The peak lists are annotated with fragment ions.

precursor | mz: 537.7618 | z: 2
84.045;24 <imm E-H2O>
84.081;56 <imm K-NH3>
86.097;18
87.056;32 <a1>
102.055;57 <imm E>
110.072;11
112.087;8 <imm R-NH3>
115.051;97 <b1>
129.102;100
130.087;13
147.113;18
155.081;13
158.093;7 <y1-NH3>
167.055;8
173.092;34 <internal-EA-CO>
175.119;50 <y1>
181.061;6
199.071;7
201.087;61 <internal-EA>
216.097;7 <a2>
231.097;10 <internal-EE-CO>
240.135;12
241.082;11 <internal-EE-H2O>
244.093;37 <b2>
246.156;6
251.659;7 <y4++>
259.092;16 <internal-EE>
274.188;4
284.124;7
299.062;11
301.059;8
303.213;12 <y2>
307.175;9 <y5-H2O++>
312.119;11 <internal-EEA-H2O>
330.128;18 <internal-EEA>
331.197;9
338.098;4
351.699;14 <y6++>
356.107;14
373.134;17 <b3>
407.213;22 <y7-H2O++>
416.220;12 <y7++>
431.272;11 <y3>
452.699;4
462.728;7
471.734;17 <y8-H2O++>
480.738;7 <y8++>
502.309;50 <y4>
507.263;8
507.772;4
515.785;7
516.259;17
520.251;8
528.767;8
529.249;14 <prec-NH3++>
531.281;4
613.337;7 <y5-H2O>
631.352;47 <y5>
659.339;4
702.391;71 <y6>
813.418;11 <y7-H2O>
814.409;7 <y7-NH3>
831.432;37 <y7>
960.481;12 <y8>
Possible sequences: {"(+43.01)-AEEAEAQKR": "99%"}
Molecular formula: C42H71N15O18; Calculated monoisotopic mass: 1073.5102 Da; Bonds covered: 8 of 8; Species: Homo sapiens; Residues the ladder does not order: none

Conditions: Species sampled: Homo sapiens. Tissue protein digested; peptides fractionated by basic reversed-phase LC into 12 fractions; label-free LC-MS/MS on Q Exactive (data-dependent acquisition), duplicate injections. Sample details: material: lung tissue; clinical group: lung squamous cell carcinoma tumor; method: label-free LC-MS/MS, Q Exactive, basic reversed-phase fractionation; fraction: bRPLC fraction 05. Protease for the digest: trypsin. How were the ions fragmented? By HCD.